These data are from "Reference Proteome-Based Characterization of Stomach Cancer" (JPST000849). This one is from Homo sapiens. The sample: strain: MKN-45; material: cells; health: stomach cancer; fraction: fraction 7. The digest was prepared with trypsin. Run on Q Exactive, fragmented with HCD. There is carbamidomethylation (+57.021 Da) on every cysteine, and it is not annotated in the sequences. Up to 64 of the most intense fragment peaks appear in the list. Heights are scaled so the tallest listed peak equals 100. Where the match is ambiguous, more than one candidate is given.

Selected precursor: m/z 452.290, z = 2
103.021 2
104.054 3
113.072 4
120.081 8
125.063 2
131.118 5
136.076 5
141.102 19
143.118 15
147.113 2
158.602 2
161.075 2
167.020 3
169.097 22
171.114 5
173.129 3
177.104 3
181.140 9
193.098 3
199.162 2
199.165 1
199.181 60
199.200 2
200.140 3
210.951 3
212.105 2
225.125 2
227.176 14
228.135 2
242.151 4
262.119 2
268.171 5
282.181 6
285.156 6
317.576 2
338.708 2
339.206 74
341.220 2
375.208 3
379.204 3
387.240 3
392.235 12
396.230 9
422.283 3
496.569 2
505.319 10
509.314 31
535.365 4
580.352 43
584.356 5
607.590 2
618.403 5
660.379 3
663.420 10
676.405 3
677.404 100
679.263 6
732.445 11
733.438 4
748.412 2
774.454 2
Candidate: IIPALQSR[Label:13C(6)] (99%)
Elemental formula: C34[13C]6H72N12O11
Calculated mass: 902.5645 Da
Bonds covered: 6 of 7
Organism: Homo sapiens
Measured neutral mass: 902.565 Da
Peak assignments: y1 (181.140), y2 (268.171), y3 (396.230), y4 (509.314), y5 (580.352), y6 (677.404), y6++ (339.206), b2 (227.176), y3-NH3 (379.204), y6-NH3 (660.379), b6-H2O (618.403), a2 (199.181), int PA-CO (141.102), int PA (169.097), int LQ (242.151), int IPA (282.181)